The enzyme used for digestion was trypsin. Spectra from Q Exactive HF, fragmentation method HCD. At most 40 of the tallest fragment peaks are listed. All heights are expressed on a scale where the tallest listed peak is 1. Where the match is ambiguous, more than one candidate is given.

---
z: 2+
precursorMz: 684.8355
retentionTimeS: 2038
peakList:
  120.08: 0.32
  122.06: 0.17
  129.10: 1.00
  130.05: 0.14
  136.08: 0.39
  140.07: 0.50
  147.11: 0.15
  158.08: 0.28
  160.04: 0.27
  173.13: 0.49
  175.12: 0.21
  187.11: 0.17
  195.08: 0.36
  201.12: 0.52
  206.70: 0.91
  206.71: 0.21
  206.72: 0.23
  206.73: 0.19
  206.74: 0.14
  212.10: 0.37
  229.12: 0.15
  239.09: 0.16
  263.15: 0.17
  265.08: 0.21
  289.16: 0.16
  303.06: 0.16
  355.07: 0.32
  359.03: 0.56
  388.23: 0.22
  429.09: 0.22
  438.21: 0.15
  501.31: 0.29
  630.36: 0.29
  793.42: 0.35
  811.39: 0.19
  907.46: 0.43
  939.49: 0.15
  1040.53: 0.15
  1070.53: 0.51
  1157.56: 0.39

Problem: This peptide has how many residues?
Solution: The peptide has 11 residues.

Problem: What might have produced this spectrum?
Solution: NPSYNYEIVNR
Conf.: high, 99%

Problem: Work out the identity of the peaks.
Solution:
136.08: imm(Y)
175.12: y(1)
195.08: b(2)-NH3
212.10: b(2)
289.16: y(2)
388.23: y(3)
501.31: y(4)
630.36: y(5)
793.42: y(6)
907.46: y(7)
1070.53: y(8)
1157.56: y(9)